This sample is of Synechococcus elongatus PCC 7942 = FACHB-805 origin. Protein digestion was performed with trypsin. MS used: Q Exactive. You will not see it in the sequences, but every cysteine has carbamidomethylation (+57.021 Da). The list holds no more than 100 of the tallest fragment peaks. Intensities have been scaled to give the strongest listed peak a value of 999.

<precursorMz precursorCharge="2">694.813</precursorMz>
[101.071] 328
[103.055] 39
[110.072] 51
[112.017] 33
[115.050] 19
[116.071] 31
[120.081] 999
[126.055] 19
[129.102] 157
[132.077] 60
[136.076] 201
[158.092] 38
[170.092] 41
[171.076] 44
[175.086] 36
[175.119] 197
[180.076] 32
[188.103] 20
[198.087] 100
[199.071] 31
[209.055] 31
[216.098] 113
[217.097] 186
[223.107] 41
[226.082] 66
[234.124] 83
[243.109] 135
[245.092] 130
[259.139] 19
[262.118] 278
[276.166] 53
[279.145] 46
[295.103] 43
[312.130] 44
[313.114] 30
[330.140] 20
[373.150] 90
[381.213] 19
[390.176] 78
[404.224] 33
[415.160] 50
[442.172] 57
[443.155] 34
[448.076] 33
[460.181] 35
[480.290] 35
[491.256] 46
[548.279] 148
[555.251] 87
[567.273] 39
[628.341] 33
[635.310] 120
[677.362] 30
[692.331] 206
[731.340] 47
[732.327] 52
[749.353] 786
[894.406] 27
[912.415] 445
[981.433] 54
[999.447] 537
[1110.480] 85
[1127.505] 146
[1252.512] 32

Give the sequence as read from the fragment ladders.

Taking the precursor at m/z 694.813 with its charge of 2+, we get a neutral mass of 1387.611 Da.

For the y series, read from the C-terminus and start from water plus a proton (19.018):
y1 175.119: +156.101 = R
y2 276.166: +101.047 = T
y3 404.224: +128.058 = Q
y4 491.256: +87.032 = S
y5 548.279: +57.023 = G
y6 635.310: +87.031 = S
y7 692.331: +57.021 = G
y8 749.353: +57.022 = G
y9 912.415: +163.062 = Y
y10 999.447: +87.032 = S
y11 1127.505: +128.058 = Q
The whole peptide (MH+) lies 261.11 above the last y ion, matching tentatively F + N, order unknown

b series, N-terminal end first, starting from the mass of a proton (1.007):
b2 262.118: +261.111 = tentatively F + N, order unknown
b3 390.176: +128.058 = Q

Partial sequence: {261.111}QSYGGSGSQTR.

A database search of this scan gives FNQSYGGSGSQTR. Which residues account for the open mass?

FN weighs 261.111, for the gap of 261.111.
Whole peptide: calculated 1387.612 Da, measured 1387.611.

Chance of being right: 0.99
Peak identities: [(175.119, "y1 +R"), (276.166, "y2 +T"), (404.224, "y3 +Q"), (491.256, "y4 +S"), (548.279, "y5 +G"), (635.310, "y6 +S"), (692.331, "y7 +G"), (749.353, "y8 +G"), (912.415, "y9 +Y"), (999.447, "y10 +S"), (1127.505, "y11 +Q"), (262.118, "b2 +FN"), (390.176, "b3 +Q"), (158.092, "y1-NH3"), (259.139, "y2-NH3"), (731.340, "y8-H2O"), (732.327, "y8-NH3"), (894.406, "y9-H2O"), (981.433, "y10-H2O"), (1110.480, "y11-NH3"), (555.251, "y11-H2O(2+)"), (245.092, "b2-NH3"), (373.150, "b3-NH3"), (460.181, "b4-NH3"), (234.124, "a2"), (115.050, "int(GG)"), (188.103, "int(QS-CO)"), (198.087, "int(QS-H2O)"), (216.098, "int(QS)"), (243.109, "int(NQ)"), (312.130, "int(NQS-H2O)"), (330.140, "int(NQS)"), (101.071, "imm. Q"), (120.081, "imm. F"), (136.076, "imm. Y")]